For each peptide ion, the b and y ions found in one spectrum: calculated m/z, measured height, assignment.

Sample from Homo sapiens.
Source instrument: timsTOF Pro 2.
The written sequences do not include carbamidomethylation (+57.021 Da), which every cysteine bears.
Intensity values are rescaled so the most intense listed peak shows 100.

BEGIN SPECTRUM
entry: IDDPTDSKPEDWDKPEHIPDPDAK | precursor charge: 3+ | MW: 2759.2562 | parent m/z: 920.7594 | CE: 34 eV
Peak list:
430.23   100% y4;
623.82   67% y11²⁺;
218.15   56% y2;
642.31   50% y6;
545.26   45% y5;
1166.02   41% b20²⁺;
1266.58   37% y22²⁺;
657.27   34% b6;
1399.60   28% b12;
744.30   25% b7;
1118.55   23% y10;
755.39   22% y7;
774.38   20% y13²⁺;
1059.98   19% b18²⁺;
1272.06   17% b22²⁺;
1052.50   17% y18²⁺;
1324.09   16% y23²⁺;
1008.99   15% y17²⁺;
1021.49   9% y9;
344.15   8% b3;
1514.63   8% b13;
511.25   7% y9²⁺
END SPECTRUM

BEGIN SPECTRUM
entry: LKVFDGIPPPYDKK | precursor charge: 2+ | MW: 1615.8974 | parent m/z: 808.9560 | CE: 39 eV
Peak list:
660.37   100% b6;
1129.59   89% y10;
341.25   82% b3;
603.35   70% b5;
844.46   49% y7;
1014.56   32% y9;
553.30   30% y4;
650.35   29% y5;
773.46   28% b7;
488.32   14% b4;
747.40   14% y6;
1342.70   13% b12
END SPECTRUM

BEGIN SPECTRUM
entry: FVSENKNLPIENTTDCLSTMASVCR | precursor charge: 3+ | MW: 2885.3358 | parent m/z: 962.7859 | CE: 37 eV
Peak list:
592.29   100% y5;
521.25   75% y4;
1024.49   64% y9;
723.33   47% y6;
824.38   45% y7;
1299.55   45% y11;
911.41   18% y8;
932.48   18% b8;
1142.62   18% b10;
1271.66   18% b11
END SPECTRUM

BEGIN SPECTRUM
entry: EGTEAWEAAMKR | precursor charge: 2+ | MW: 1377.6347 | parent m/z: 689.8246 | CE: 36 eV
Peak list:
874.36   100% b8;
705.37   70% y6;
434.25   55% y3;
891.45   49% y7;
945.39   46% b9;
303.21   41% y2;
962.49   30% y8;
417.16   28% b4;
576.33   28% y5;
505.29   14% y4;
488.20   13% b5;
674.28   13% b6;
1091.53   13% y9
END SPECTRUM

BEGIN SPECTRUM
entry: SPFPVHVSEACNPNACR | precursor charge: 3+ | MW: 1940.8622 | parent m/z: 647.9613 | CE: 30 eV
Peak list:
617.28   100% y5;
490.75   39% b9²⁺;
663.30   39% b12²⁺;
520.23   39% y4;
606.28   39% b11²⁺;
1051.52   34% b10;
528.28   31% b5;
757.34   31% y13²⁺;
526.26   30% b10²⁺;
333.17   30% b6²⁺;
332.16   29% b3;
406.19   29% y3;
805.86   29% y14²⁺;
879.40   29% y15²⁺;
639.27   29% y11²⁺;
382.71   26% b7²⁺;
426.22   24% b8²⁺;
335.15   22% y2;
429.21   21% b4;
707.80   21% y12²⁺;
1091.44   18% y9;
1325.59   17% b12;
927.92   14% y16²⁺;
764.41   14% b7;
851.44   13% b8;
891.36   13% y7;
962.39   13% y8;
665.34   12% b6;
446.18   12% y7²⁺;
309.14   11% y5²⁺;
731.33   11% y6;
1178.47   11% y10;
1211.55   5% b11;
1414.60   5% y12
END SPECTRUM